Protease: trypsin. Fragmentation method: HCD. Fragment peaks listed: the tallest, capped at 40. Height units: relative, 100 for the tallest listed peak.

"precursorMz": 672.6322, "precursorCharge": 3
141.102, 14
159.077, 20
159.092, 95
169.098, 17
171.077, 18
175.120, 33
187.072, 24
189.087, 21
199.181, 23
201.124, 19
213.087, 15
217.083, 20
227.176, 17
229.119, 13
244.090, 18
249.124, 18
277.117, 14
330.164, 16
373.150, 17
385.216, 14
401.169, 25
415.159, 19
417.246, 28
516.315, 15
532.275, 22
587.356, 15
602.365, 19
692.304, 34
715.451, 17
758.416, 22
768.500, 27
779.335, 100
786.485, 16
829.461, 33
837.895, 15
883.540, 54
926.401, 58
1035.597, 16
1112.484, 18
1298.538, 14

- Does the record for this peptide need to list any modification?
  Yes, the peptide bears carbamidomethylation on C12.

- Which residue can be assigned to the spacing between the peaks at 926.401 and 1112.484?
  The step is 186.083; tryptophan (W) has residue mass 186.079 and matches it.

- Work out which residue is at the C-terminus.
  Arginine, written R.

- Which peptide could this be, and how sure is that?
  STETIWGEWFSC(cam)DIER
Confidence: very strong

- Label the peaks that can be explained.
  y1 +R = 175.120 | y3 +IE = 417.246 | y4 +D = 532.275 | y5 +C(cam) = 692.304 | y6 +S = 779.335 | y7 +F = 926.401 | y8 +W = 1112.484 | y10 +GE = 1298.538 | b2 +ST = 189.087 | b2-H2O = 171.077 | b4-H2O = 401.169 | GE-CO internal = 159.077 | GE internal = 187.072 | DI-CO internal = 201.124 | DI internal = 229.119 | WGE internal = 373.150 | imm(W) = 159.092